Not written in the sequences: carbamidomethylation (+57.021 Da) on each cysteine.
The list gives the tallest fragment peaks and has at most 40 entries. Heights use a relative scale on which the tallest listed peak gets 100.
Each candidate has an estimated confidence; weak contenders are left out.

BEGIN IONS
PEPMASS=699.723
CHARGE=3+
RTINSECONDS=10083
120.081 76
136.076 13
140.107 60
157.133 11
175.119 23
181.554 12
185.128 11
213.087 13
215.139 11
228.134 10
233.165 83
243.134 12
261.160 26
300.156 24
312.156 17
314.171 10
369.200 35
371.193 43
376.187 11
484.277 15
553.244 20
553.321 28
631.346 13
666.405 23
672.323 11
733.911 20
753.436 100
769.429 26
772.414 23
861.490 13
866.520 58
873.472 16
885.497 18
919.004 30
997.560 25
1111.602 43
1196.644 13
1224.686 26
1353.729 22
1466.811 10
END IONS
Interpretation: FLDK(prop)ALELNMLSLK(prop)GHR
Est. probability: 0.90
Elemental formula: C95H157N25O26S
Calculated mass: 2096.1452 Da
Protein match: Phosphoserine aminotransferase (PSAT1, Q9Y617)
Neutral mass: 2096.147 Da
Order taken from the database: F1-L2, G15-H16
Peak identities:
y1+ 175.119
y3+ 369.200
y4+ 553.321
y5+ 666.405
y6+ 753.436
y7+ 866.520
y8+ 997.560
y9+ 1111.602
y10+ 1224.686
y11+ 1353.729
y12+ 1466.811
y12++ 733.911
y13++ 769.429
y14++ 861.490
y15++ 919.004
b2+ 261.160
b3+ 376.187
b5+ 631.346
b7+ 873.472
a2+ 233.165
internal AL-CO 157.133
internal AL 185.128
internal LE-CO 215.139
internal LN 228.134
internal LE 243.134
internal DK(prop) 300.156
internal ALE 314.171
internal DK(prop)A 371.193
internal LDK(prop)A 484.277
imm F 120.081

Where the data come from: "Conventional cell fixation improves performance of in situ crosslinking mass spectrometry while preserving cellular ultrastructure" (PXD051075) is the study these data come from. The study's record names Escherichia coli and Homo sapiens. Live, formaldehyde-fixed or fixed+permeabilized A549 cells labeled with 1 mM NHS ester for 30 min, Tris-quenched, formaldehyde reversed by boiling, SP3 cleanup, trypsin digest, C18 ZipTip; nanoLC C18 50 cm, Orbitrap Eclipse DDA stepped HCD. Sample conditions: strain: A549; material: cells; treatment: no fixation; dose: 1 mM labeling reagent; time: 30 min labeling; medium: Ham's F-12K with 10% FBS. Proteins were cut into peptides with trypsin. How were the spectra acquired? On Orbitrap Eclipse, using HCD.